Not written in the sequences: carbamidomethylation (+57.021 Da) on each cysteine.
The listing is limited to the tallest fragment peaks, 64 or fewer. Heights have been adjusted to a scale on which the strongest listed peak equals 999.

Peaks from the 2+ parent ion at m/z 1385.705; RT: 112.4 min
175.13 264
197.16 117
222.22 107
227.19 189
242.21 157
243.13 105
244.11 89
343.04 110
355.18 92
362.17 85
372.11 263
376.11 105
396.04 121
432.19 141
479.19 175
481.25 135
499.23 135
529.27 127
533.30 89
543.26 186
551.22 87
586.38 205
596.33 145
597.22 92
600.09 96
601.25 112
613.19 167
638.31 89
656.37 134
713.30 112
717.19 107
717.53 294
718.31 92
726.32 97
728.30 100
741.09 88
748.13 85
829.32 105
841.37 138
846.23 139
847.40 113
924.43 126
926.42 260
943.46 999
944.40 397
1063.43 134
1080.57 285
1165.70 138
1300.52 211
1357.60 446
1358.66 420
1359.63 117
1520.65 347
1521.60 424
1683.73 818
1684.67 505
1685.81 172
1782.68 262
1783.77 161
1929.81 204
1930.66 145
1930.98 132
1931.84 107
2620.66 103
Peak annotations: y1 +R at 175.13, y4 +QIL at 529.27, y5 +G at 586.38, y6 +M at 717.53, y7 +E at 846.23, y8 +P at 943.46, y9 +H at 1080.57, y11 +GY at 1300.52, y12 +G at 1357.60, y13 +Y at 1520.65, y14 +Y at 1683.73, y15 +V at 1782.68, y16 +F at 1929.81, b2 +LK at 242.21, b4 +KE at 499.23, b5 +N at 613.19, b6 +I at 726.32, b7 +D at 841.37, y7-NH3 at 829.32, y8-NH3 at 926.42, y9-NH3 at 1063.43, b4-H2O at 481.25, b5-NH3 at 596.33, y8 isotope at 944.40, y12 isotope at 1358.66, y14 isotope at 1684.67, y15 isotope at 1783.77, y16 isotope at 1930.66
Best hit: LKKENIDFVYYGGYHPEMGQILR, probability 0.99
Elemental formula: C128H192N32O35S | Calculated monoisotopic mass: 2769.3949 Da | Share of listed intensity explained: 63% | Measured neutral mass: 2769.395 Da | Order taken from the database: L1-K2, K3-E4, G13-Y14, Q20-L22

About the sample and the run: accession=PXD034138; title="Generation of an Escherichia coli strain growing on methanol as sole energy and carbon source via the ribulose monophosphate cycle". Sample origin: Escherichia coli. The study compares the proteome of an ancestral methanol-dependent Escherichia coli strain (BW25113 ΔfrmA ΔtpiA expressing mdh, hps and phi) grown on methanol plus pyruvate with that of an evolved synthetic methylotroph grown on methanol alone. Five biological replicate cultures per strain were harvested at mid-exponential phase and analysed by label-free proteomics. Sample details: material: cells. Protein cleavage by trypsin. The experiment used Orbitrap Fusion Lumos as its mass spectrometer. Expect fragment mass errors of up to 0.5 m/z.